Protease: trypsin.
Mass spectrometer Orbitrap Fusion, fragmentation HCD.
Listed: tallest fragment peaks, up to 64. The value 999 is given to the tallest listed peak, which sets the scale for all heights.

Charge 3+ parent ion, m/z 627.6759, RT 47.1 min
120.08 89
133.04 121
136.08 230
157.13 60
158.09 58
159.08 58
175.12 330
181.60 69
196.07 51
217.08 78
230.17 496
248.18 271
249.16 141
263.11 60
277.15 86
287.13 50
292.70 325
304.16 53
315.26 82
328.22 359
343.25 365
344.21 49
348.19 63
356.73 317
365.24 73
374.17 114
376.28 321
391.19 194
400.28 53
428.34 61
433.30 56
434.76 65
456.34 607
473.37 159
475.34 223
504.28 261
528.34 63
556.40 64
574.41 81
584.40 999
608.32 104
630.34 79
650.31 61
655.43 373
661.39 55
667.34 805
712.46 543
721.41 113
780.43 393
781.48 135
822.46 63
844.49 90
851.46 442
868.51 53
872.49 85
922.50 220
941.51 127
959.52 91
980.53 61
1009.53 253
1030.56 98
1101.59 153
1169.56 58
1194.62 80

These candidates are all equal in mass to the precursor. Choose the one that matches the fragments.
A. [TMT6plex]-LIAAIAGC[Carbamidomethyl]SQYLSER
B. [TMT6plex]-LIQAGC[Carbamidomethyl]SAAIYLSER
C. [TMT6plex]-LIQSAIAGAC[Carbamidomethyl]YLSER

Candidate B: [TMT6plex]-LIQAGC[Carbamidomethyl]SAAIYLSER. Matched ions (b and y): 7 for A, 19 for B and 8 for C.

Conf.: almost certain, 99%
Labelled peaks: 133.04 -> immonium C(cam); 136.08 -> immonium Y; 158.09 -> y1-NH3; 159.08 -> int(SA); 175.12 -> y1; 217.08 -> int(SE); 230.17 -> intact tag; 249.16 -> int(IY-CO); 277.15 -> int(IY); 287.13 -> y2-NH3; 304.16 -> y2; 315.26 -> a1; 343.25 -> b1; 348.19 -> int(AIY); 374.17 -> y3-NH3; 391.19 -> y3; 428.34 -> a2; 456.34 -> b2; 504.28 -> y4; 556.40 -> a3; 584.40 -> b3; 650.31 -> y5-NH3; 655.43 -> b4; 667.34 -> y5; 712.46 -> b5; 780.43 -> y6; 844.49 -> a6; 851.46 -> y7; 872.49 -> b6; 922.50 -> y8; 941.51 -> b7-H2O; 959.52 -> b7; 1009.53 -> y9; 1030.56 -> b8; 1101.59 -> b9; 1169.56 -> y10